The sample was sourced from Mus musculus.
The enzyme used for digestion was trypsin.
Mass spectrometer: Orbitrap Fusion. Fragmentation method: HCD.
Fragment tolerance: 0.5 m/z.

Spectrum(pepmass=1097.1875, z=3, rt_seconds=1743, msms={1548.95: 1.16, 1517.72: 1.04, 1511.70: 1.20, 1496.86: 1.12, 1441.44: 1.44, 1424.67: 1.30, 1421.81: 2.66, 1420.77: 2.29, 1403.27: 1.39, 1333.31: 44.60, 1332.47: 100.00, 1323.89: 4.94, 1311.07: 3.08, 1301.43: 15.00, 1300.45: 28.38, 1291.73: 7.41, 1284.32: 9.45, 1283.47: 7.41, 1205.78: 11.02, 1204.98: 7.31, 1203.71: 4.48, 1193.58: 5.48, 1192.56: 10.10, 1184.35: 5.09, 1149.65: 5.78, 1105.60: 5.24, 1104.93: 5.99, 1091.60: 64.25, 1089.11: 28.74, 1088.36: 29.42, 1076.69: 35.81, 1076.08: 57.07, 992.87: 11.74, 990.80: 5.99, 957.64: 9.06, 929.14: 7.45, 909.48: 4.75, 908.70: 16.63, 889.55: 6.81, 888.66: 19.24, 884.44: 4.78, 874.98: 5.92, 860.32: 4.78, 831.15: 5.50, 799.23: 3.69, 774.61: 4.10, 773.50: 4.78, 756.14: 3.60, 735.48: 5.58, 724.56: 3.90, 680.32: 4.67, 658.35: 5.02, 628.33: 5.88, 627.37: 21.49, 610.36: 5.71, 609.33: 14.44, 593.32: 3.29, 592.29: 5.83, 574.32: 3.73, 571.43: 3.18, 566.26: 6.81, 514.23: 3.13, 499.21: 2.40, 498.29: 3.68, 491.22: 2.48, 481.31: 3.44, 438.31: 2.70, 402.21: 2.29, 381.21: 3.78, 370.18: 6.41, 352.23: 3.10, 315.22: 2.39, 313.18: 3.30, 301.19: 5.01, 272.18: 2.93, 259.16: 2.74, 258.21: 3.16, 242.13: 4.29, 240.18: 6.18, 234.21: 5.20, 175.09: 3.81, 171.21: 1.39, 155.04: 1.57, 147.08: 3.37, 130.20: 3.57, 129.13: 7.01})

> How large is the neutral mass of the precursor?
3288.541 Da, where the mass equals 3 times (m/z − 1.00728).

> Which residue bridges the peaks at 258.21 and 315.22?
Spacing 57.01 -> glycine (G), residue mass 57.02.

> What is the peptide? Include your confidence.
  EKGPSQPPTAAQPSGPVNM[Oxidation]EETRPEGGYFSK	0.99

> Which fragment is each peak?
1332.47  y25(2+)
1091.60  prec-18(3+)
627.37  b6
888.66  y25(3+)
609.33  b6-18
992.87  y28(3+)
1192.56  b12
957.64  y17(2+)
929.14  y16(2+)
129.13  y1-18
240.18  b2-18
628.33  b6 M+1
1193.58  b12 M+1
234.21  y2
658.35  y6
301.19  y5(2+)
884.44  y8
1203.71  b23(2+)
381.21  y3
481.31  b5-18
147.08  y1
571.43  y10(2+)
258.21  b2
315.22  b3

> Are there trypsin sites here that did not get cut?
It contains 1, located after K2.

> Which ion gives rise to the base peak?
The ion at m/z 1332.47 is y25(2+), corresponding to the last 25 residues (PPTAAQPSGPVNMEETRPEGGYFSK), charge 2+.